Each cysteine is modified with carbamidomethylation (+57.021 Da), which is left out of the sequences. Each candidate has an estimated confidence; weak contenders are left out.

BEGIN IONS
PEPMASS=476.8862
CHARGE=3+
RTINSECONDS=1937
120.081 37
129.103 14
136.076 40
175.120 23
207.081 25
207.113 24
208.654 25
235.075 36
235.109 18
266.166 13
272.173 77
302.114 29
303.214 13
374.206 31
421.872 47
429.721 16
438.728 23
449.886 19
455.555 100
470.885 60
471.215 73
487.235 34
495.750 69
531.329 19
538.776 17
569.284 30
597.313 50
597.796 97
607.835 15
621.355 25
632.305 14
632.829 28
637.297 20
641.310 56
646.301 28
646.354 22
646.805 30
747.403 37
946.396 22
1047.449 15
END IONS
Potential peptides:
1. M(+15.99)SGFNETDDLKR | 99%
Precursor mass error: +1.2 ppm
From protein: Plastin-3 (PLS3, P13797)
Location: 325-336
Peaks accounted for:
* 455.555 = p-CH4SO³⁺
* 597.796 = y10²⁺
* 471.215 = p-NH3³⁺
* 495.750 = y8²⁺
* 470.885 = p-H2O³⁺
* 641.310 = y11²⁺
* 120.081 = imm F
* 747.403 = y6
* 235.075 = b2
* 487.235 = y8-NH3²⁺
* 374.206 = y6²⁺
* 569.284 = y9²⁺
* 208.654 = y3²⁺
* 207.081 = a2
* 175.120 = y1
* 438.728 = y7²⁺
* 646.354 = y5
* 531.329 = y4
* 429.721 = y7-H2O²⁺
* 632.305 = y11-H2O²⁺
* 303.214 = y2
* 266.166 = y4²⁺

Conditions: Material from Homo sapiens was analysed. These are HCD spectra.